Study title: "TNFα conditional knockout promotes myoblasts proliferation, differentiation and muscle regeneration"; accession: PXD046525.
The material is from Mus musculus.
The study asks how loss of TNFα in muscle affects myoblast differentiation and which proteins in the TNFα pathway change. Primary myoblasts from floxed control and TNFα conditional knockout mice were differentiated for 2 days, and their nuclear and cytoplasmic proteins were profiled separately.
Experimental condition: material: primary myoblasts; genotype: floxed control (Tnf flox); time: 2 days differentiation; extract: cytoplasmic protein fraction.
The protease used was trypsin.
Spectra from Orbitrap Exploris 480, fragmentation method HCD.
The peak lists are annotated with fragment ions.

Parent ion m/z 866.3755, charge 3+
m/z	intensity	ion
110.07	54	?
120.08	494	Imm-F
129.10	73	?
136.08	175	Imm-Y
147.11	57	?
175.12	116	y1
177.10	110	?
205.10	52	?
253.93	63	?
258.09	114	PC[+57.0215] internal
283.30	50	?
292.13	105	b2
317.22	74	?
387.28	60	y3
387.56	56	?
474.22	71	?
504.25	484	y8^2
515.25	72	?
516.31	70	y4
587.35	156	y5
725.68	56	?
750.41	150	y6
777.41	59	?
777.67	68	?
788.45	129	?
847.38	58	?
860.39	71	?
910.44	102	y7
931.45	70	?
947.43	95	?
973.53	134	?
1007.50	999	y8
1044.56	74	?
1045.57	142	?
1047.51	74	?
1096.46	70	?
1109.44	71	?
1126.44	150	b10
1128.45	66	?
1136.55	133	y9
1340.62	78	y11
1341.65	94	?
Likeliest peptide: YQYGGNQEGEMGFEPC[+57.0215]YAEVLR
Estimated probability: 99%
Modifications: carbamidomethylation on C16; Calculated monoisotopic mass: 2596.0999 Da; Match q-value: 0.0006; Source protein: Ectonucleoside triphosphate diphosphohydrolase 5 (Entpd5, Q9WUZ9); Residues: 287-308; Taxon: Mus musculus; Measured neutral mass: 2596.105 Da; Stretches of unproven order: Y1-Q2, Y3-E10, G12-F13, V20-L21